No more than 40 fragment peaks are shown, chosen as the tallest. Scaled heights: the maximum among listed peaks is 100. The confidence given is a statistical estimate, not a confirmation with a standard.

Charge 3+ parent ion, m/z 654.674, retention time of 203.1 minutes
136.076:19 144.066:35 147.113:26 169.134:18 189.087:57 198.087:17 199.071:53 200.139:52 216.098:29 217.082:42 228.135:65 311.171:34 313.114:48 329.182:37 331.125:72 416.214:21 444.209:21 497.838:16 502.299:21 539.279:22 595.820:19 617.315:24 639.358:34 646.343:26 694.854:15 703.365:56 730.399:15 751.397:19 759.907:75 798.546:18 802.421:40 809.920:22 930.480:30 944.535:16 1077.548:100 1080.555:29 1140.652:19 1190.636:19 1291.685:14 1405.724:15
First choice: DTNILNTIFQYHNLQK
ID confidence: 0.99
PTMs: none
Molecular formula: C88H136N24O27
Calculated monoisotopic mass: 1961.0007 Da
Share of listed intensity explained: 84%
Backbone bonds with an ion: 12 of 15
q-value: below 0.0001
Protein: Sterol regulatory element-binding protein cleavage-activating protein (SCAP, A1Z6J2)
Protein's organism: Drosophila melanogaster
Precursor neutral mass: 1961.000 Da
Marked peaks:
136.076 19 imm. Y
144.066 35 unknown
147.113 26 y1
169.134 18 unknown
189.087 57 a2
198.087 17 internal-TN-H2O
199.071 53 b2-H2O
200.139 52 internal-NI-CO
216.098 29 internal-TN
217.082 42 b2
228.135 65 internal-NI
311.171 34 internal-TNI-H2O
313.114 48 b3-H2O
329.182 37 internal-TNI
331.125 72 b3
416.214 21 a4
444.209 21 b4
497.838 16 unknown
502.299 21 y4
539.279 22 y8 2+
595.820 19 y9 2+
617.315 24 unknown
639.358 34 y5
646.343 26 y10 2+
694.854 15 y11-NH3 2+
703.365 56 y11 2+
730.399 15 unknown
751.397 19 y12-NH3 2+
759.907 75 y12 2+
798.546 18 unknown
802.421 40 y6
809.920 22 unknown
930.480 30 y7
944.535 16 unknown
1077.548 100 y8
1080.555 29 unknown
1140.652 19 unknown
1190.636 19 y9
1291.685 14 y10
1405.724 15 y11

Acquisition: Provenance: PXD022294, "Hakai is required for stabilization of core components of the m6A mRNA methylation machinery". Sample origin: Drosophila melanogaster. Sample conditions: strain: S2R+; material: cells; genotype: control knockdown (lacZ dsRNA). Protease: trypsin. Instrument = Q Exactive Plus; fragmentation = HCD.